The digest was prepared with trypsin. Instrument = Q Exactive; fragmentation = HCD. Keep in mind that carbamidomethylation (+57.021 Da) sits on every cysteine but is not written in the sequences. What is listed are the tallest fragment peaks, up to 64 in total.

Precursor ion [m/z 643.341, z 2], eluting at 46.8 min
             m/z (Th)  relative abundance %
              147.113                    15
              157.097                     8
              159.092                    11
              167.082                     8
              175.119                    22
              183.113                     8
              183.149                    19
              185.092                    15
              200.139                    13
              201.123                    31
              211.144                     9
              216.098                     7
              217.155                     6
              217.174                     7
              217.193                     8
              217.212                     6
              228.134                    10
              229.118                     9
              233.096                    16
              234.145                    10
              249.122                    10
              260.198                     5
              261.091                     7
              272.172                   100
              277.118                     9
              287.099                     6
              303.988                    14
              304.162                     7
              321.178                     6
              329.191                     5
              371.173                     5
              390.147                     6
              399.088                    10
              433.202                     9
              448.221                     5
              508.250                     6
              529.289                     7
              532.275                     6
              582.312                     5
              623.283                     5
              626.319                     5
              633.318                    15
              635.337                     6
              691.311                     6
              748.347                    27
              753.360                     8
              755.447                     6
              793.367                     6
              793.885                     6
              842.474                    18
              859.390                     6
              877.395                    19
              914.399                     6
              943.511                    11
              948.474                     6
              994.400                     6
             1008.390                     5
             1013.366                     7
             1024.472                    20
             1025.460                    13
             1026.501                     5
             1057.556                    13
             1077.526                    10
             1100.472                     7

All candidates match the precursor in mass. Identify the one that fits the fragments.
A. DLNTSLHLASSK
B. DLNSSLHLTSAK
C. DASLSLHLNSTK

A, that is, DLNTSLHLASSK. Matches among the b and y ions: 9 for A, 5 for B and 1 for C.

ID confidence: firm
Fragment ions: 147.113: y1, 234.145: y2, 321.178: y3, 755.447: y7, 842.474: y8, 943.511: y9, 1057.556: y10, 529.289: y10^2, 229.118: b2, 626.319: b6-H2O, 948.474: b9-NH3, 201.123: a2
Apparently also in the isolation window: EMFEDTVEER [z=2] - 175.119: y1, 261.091: b2, 304.162: y2, 433.202: y3, 532.275: y4, 633.318: y5, 748.347: y6, 877.395: y7